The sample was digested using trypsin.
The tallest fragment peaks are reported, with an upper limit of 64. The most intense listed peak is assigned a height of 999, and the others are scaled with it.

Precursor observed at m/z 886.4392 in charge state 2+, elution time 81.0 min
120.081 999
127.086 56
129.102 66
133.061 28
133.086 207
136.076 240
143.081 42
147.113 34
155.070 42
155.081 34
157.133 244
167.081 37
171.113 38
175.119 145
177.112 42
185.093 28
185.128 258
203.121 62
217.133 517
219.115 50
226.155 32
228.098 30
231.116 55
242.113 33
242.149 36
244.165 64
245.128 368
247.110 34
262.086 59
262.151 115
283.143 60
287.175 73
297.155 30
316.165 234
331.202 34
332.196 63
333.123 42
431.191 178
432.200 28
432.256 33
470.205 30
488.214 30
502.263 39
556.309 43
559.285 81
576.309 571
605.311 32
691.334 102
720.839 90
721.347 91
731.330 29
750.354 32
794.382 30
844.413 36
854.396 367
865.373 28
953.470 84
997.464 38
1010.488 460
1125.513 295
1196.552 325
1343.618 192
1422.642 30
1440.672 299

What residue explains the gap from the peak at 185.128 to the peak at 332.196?
Difference 147.068, in line with phenylalanine (F) (residue mass 147.068).

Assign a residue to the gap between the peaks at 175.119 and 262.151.
The interval measures 87.032 and matches serine (S), residue mass 87.032.

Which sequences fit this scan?
ALFPFAN[Deamidated]GVYDGSGISR (high)

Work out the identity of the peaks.
ion	m/z
Imm-F	120.081
b5	576.309
y10	1010.488
y2-NH3	245.128
y8	854.396
b11	1196.552
y14	1440.672
y11	1125.513
b2	185.128
a2	157.133
Imm-Y	136.076
int(PFA)	316.165
y13	1343.618
int(PFAN[Deamidated])	431.191
y1	175.119
y2	262.151
y7	691.334
y14²⁺	720.839
y9	953.470
y6-NH3	559.285
b3	332.196
y5-NH3	502.263
int(GI)	171.113
y4	432.256
int(PFAN[Deamidated]G)	488.214
y15²⁺	794.382

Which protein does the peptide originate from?
Fibrobacter succinogenes major paralogous domain-containing protein (GCM10007049_08020, A0A918PPN3, Echinicola pacifica), residues 447 to 463.